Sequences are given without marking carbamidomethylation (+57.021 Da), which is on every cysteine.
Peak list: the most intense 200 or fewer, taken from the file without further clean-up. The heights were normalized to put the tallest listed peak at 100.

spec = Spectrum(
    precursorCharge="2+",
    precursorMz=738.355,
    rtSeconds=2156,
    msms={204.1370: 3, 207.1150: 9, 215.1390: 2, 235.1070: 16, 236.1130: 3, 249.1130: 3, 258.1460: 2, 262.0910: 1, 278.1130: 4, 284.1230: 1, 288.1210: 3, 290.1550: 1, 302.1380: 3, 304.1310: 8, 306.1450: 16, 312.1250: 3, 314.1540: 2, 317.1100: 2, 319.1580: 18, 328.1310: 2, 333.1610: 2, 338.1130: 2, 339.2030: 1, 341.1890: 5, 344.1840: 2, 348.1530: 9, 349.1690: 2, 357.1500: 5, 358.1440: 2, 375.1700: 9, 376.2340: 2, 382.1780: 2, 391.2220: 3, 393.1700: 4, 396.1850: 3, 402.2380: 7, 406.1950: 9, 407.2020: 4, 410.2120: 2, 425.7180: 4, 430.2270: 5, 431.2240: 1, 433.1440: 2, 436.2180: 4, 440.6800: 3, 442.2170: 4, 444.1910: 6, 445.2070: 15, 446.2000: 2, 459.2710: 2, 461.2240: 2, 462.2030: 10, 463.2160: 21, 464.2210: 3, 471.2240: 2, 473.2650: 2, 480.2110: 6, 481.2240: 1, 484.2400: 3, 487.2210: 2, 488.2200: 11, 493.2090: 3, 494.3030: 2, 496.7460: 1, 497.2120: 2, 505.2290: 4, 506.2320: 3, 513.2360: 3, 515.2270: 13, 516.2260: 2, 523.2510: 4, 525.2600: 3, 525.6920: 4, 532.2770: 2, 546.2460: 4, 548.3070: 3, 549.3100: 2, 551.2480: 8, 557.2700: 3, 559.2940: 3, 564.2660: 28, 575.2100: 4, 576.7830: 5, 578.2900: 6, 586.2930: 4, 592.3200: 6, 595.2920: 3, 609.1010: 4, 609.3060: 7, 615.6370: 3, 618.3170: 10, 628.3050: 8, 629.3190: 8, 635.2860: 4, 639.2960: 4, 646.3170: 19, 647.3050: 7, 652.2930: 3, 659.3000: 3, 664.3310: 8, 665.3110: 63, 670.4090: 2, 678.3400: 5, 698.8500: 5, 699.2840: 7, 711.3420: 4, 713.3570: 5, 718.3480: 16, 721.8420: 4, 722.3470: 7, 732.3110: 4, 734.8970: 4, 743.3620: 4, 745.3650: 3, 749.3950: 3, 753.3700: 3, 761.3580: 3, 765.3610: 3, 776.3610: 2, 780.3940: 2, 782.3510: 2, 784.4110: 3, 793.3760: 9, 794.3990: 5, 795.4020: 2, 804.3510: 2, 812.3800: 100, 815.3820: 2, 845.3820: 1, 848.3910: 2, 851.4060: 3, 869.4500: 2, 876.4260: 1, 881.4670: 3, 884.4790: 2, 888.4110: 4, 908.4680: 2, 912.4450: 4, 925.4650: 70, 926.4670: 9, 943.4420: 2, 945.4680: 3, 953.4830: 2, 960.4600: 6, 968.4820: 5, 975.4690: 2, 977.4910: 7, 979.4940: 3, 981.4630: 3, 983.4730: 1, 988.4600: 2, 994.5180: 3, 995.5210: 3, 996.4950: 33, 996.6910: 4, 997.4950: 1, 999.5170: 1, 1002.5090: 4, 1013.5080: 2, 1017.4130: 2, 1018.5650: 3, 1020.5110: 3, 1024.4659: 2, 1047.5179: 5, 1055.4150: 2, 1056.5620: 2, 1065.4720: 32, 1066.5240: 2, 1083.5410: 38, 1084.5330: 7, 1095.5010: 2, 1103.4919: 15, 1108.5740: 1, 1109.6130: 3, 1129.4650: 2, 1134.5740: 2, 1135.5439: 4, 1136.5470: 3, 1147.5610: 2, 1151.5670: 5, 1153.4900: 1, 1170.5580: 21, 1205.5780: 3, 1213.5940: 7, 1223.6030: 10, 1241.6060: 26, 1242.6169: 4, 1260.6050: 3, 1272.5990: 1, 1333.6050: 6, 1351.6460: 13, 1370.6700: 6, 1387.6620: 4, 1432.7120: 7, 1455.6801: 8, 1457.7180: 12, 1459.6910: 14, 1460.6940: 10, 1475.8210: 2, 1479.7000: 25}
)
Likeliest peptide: SFASSALFTTGSN(deam)GK - almost certain, 98%
Molecular formula: C64H98N16O24 | Theoretical neutral mass: 1474.6940 Da | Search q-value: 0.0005 | Observed mass: 1474.695 Da | Stretches of unproven order: S1-F2, G14-K15
Peak annotations: 204.1370 [y2], 207.1150 [a2], 235.1070 [b2], 236.1130 [b2 isotope], 302.1380 [y3-NH3], 306.1450 [b3], 317.1100 [internal-GSN(deam)G], 319.1580 [y3], 333.1610 [y7++], 375.1700 [b4-H2O], 406.1950 [y4], 407.2020 [y4 isotope], 445.2070 [y5-H2O], 462.2030 [b5-H2O], 463.2160 [y5], 464.2210 [y5 isotope], 480.2110 [b5], 523.2510 [a6], 546.2460 [y6-H2O], 551.2480 [b6], 564.2660 [y6], 576.7830 [y12-H2O++], 646.3170 [b7-H2O], 647.3050 [y7-H2O], 664.3310 [b7], 665.3110 [y7], 793.3760 [b8-H2O], 812.3800 [y8], 912.4450 [b9], 925.4650 [y9], 926.4670 [y9 isotope], 996.4950 [y10], 997.4950 [y10 isotope], 1013.5080 [b10], 1066.5240 [y11-NH3], 1083.5410 [y11], 1170.5580 [y12], 1223.6030 [y13-H2O], 1241.6060 [y13], 1242.6169 [y13 isotope], 1370.6700 [y14-H2O]

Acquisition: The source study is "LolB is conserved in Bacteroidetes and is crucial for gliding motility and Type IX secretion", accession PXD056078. Biological source: Flavobacterium johnsoniae. Membranes pelleted by ultracentrifugation, inner membrane solubilized with N-lauroylsarcosine; FASP trypsin digestion; nanoElute2 60 min gradient, C18 25 cm column; timsTOF Pro PASEF; PEAKS label-free quantification. Proteolysis was carried out with trypsin. For these measurements the instrument was timsTOF Pro.